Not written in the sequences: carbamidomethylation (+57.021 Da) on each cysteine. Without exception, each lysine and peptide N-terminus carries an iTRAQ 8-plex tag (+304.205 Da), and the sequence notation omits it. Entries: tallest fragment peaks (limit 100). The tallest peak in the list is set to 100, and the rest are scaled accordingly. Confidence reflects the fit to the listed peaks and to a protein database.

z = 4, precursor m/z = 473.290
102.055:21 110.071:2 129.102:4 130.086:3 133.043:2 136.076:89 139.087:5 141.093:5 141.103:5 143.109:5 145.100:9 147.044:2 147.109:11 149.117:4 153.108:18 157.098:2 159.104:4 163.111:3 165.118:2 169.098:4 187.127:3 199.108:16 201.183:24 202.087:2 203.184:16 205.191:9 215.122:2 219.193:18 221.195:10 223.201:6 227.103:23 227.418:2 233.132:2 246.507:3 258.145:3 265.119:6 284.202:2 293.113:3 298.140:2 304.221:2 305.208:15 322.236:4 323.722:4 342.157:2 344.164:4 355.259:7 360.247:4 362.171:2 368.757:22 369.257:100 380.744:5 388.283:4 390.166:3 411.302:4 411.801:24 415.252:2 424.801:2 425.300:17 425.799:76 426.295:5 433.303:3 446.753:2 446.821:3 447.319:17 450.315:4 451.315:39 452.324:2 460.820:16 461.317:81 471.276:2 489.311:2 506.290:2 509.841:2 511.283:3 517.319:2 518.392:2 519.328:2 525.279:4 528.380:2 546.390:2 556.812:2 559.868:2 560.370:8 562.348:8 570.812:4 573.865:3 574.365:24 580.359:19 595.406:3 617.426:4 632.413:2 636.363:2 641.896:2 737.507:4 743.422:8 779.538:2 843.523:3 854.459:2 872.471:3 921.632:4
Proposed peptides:
  KLAPEYEK: 99%
Modifications: only the fixed ones
Explained intensity: 58%
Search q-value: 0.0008
Measured neutral mass: 1889.131 Da
Order taken from the database: none
Peak identities: b(1)^2+ (369.257); imm Y (136.076); b(3)^2+ (461.317); b(2)^2+ (425.799); y(1) (451.315); b(5)^2+ (574.365); internal-PE (227.103); imm E (102.055); y(2) (580.359); internal-PE-CO (199.108); intact tag (305.208); y(2)-H2O (562.348); y(3) (743.422); internal-AP-CO (141.103); b(1) (737.507); internal-AP (169.098); b(3) (921.632); y(4) (872.471); internal-EY (293.113); internal-PEY (390.166); y(1)-H2O (433.303); y(4)-H2O (854.459); b(4)^2+ (509.841); internal-APE (298.140)

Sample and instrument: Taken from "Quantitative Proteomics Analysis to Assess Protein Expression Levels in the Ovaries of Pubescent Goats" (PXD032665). The sample was taken from Capra hircus. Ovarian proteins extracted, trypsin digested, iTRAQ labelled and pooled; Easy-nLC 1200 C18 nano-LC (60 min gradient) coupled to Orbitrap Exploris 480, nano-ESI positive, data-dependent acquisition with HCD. Experimental condition: strain: Anhui white goat; material: ovary; itraq mix: prepubertal and pubertal ovaries. Proteins were cut into peptides with trypsin.